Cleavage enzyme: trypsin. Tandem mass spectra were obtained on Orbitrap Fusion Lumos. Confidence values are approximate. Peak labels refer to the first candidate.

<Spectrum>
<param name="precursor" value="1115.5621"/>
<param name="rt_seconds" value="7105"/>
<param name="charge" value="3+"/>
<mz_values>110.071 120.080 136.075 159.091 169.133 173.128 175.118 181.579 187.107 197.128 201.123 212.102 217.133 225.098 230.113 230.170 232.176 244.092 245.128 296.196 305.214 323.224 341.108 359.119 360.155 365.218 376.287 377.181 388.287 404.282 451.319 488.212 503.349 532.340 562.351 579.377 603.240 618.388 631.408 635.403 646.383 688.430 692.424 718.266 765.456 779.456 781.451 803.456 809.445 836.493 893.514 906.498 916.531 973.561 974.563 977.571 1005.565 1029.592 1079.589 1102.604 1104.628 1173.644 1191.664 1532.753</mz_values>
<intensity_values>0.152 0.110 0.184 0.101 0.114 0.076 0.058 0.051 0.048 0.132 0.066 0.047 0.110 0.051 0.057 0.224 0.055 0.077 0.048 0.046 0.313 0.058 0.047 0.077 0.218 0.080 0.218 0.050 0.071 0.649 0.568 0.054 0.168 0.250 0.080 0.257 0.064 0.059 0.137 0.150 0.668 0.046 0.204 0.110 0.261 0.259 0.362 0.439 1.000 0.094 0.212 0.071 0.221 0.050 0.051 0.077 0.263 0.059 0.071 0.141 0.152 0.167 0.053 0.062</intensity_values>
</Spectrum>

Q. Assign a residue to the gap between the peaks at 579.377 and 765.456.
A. They sit 186.079 apart, and that matches tryptophan (W) (residue mass 186.079).

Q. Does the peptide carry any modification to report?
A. The answer is yes: a TMTpro tag on the N-terminus and a TMTpro tag on K23.

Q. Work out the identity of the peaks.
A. 451.319 y1; 579.377 y2; 765.456 y3; 836.493 y4; 893.514 y5; 1079.589 y6; 404.282 b1; 532.340 b2; 646.383 b3; 809.445 b4; 906.498 b5; 1005.565 b6; 1104.628 b7; 1191.664 b8; 562.351 y2-NH3; 376.287 a1; 618.388 a3; 781.451 a4; 977.571 a6; 169.133 int(PV-CO); 173.128 int(SI-CO); 187.107 int(VS); 197.128 int(PV); 201.123 int(SI); 217.133 int(PF-CO); 244.092 int(DQ); 245.128 int(PF); 296.196 int(PVV); 359.119 int(DQD); 360.155 int(DPF); 488.212 int(PFDQ); 603.240 int(PFDQD); 718.266 int(PFDQDD); 120.080 immonium F; 136.075 immonium Y; 159.091 immonium W; 305.214 whole tag

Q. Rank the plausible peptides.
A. (+304.21)-VQNYPVVSIEDPFDQDDWGAWQK(+304.21) (near certain, 99%)

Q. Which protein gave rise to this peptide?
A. Alpha-enolase (Eno1, P17182), residues 284 to 306.